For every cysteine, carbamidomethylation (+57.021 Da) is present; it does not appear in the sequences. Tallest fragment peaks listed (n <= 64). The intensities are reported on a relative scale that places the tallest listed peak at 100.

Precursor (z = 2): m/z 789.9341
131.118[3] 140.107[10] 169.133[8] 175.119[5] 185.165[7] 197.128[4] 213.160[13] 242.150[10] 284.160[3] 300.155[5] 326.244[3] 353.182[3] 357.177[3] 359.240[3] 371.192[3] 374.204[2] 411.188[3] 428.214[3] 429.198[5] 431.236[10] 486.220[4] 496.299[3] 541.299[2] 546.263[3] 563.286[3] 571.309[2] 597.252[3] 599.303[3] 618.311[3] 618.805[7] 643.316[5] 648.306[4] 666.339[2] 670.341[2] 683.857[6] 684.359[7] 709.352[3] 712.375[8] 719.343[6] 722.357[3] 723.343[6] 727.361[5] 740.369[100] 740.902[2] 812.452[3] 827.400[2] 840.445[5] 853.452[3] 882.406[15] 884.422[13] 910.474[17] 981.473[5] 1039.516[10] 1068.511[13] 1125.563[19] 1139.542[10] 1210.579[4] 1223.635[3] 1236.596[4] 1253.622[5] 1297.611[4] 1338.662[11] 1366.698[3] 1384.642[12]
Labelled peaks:
175.119	y1 +R
359.240	y2 +K[Propionyl]
496.299	y3 +H
712.375	y5 +SE
827.400	y6 +D
884.422	y7 +G
1125.563	y9 +GK[Propionyl]
563.286	y9(2+)
1253.622	y10 +Q
1366.698	y11 +L
683.857	y11(2+)
213.160	b2 +VL
326.244	b3 +L
1236.596	y10-17
618.311	y10-18(2+)
618.805	y10-17(2+)
185.165	a2
357.177	int. K[Propionyl]GD
684.359	y11(2+) M+1
Interpretation: VLLQGK[Propionyl]GDSEHK[Propionyl]R (90%)
Mods: propionylation on K6 and propionylation on K12; Molecular formula: C68H115N21O22; Calculated mass: 1577.8526 Da; Error: +0.7 ppm; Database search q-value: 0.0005; Species: Homo sapiens; Residues the ladder does not order: V1-L2, G5-K6, S9-E10

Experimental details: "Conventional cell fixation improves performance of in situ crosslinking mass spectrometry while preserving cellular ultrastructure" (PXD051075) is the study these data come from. Species in the dataset: Escherichia coli and Homo sapiens. The sample: strain: A549; material: cells; treatment: 4% formaldehyde fixation; dose: 1 mM labeling reagent; time: 30 min labeling; medium: Ham's F-12K with 10% FBS. The sample was digested using trypsin. Spectra from Orbitrap Eclipse, fragmentation method HCD.